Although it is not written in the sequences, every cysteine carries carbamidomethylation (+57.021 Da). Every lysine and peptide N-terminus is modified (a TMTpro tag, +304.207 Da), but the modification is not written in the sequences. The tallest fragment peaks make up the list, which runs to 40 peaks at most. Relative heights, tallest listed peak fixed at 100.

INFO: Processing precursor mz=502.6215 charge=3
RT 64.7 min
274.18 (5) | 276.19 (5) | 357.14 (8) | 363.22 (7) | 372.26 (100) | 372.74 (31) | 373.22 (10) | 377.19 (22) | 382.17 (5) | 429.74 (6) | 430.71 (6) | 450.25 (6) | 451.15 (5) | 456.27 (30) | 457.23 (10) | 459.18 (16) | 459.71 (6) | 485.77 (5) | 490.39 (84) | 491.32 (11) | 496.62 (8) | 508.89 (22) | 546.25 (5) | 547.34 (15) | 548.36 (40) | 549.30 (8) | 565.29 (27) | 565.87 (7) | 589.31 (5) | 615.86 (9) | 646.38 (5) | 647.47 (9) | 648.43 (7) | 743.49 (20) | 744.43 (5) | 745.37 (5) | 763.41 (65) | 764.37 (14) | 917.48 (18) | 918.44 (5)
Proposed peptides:
  LETDPGVLTTR, confident, 99%
Chemical formula: C59[13C]7H113N15[15N]2O22
Theoretical neutral mass: 1504.8422 Da
Mass error: +0.3 ppm
Matched intensity: 72%
Backbone bonds with an ion: 8 of 10
Source protein: Transcription termination factor Rho (rho, A0A291QGB5)
Neutral mass: 1504.843 Da
Annotation:
274.18 (5) none | 276.19 (5) y2 | 357.14 (8) none | 363.22 (7) y7-H2O(2+) | 372.26 (100) y7(2+) | 372.74 (31) none | 373.22 (10) none | 377.19 (22) y3 | 382.17 (5) none | 429.74 (6) y8(2+) | 430.71 (6) b5(2+) | 450.25 (6) b6-H2O(2+) | 451.15 (5) none | 456.27 (30) none | 457.23 (10) none | 459.18 (16) b6(2+) | 459.71 (6) none | 485.77 (5) none | 490.39 (84) y4 | 491.32 (11) y4 iso1 | 496.62 (8) precursor-H2O(3+) | 508.89 (22) b7(2+) | 546.25 (5) none | 547.34 (15) b2 | 548.36 (40) none | 549.30 (8) none | 565.29 (27) b8(2+) | 565.87 (7) none | 589.31 (5) y5 | 615.86 (9) b9(2+) | 646.38 (5) y6 | 647.47 (9) none | 648.43 (7) b3 | 743.49 (20) y7 | 744.43 (5) y7 iso1 | 745.37 (5) none | 763.41 (65) b4 | 764.37 (14) b4 iso1 | 917.48 (18) b6 | 918.44 (5) b6 iso1

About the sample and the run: The sample under study is from Streptomyces formicae. The sample: material: whole-cell biomass; medium: SFM agar; time: 5 days growth. enzyme=trypsin. Instrument: Orbitrap Eclipse, CID. Fragment tolerance: 0.5 m/z.